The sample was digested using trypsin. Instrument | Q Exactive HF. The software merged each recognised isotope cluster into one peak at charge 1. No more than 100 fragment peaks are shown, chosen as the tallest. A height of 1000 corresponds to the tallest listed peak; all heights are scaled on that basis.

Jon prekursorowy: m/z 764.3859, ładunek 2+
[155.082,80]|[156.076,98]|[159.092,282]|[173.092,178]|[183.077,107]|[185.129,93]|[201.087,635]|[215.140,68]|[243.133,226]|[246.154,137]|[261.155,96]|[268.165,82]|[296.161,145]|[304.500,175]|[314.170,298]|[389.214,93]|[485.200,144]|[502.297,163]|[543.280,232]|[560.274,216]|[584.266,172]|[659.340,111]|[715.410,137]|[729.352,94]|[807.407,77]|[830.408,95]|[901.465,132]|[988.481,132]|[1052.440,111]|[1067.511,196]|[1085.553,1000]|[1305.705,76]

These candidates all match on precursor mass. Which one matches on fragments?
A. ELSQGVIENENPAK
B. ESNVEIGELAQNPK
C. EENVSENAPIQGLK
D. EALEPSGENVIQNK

Chosen: D (EALEPSGENVIQNK).

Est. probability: 99%
Peak assignments:
173.09 a2
183.08 b2-H2O
185.13 internal AL
201.09 b2
215.14 internal LE-CO
243.13 internal LE
261.16 y2
296.16 b3-H2O
314.17 b3
389.21 y3
485.20 internal PSGEN
502.30 y4
543.28 y10 2+
584.27 internal PSGENV
715.41 y6
901.47 y8
1085.55 y10